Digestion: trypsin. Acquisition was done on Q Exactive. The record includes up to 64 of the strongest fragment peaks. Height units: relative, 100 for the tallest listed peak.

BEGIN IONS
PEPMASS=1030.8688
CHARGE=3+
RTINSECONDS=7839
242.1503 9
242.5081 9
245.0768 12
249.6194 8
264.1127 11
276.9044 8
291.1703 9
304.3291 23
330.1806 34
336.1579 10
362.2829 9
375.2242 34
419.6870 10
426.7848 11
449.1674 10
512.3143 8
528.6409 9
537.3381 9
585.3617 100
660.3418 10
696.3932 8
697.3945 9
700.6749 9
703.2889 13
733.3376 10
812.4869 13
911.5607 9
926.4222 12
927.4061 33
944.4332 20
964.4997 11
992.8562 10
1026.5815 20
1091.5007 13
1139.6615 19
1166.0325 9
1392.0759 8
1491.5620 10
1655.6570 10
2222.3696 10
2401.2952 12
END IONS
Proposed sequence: QIASSEDNVFISVGFDELLDVVQPIVEK (90%)
Modifications: none | Calculated mass: 3089.5809 Da | Mass error: +1.2 ppm | Backbone bonds with an ion: 9 of 27 | Precursor neutral mass: 3089.585 Da
Peak annotations: 242.1503 b2, 245.0768 ED internal, 375.2242 y3, 449.1674 GFDE internal, 585.3617 y5, 696.3932 y6-17, 812.4869 y7, 911.5607 y8, 926.4222 b9-18, 927.4061 b9-17, 944.4332 b9, 1026.5815 y9, 1091.5007 b10, 1139.6615 y10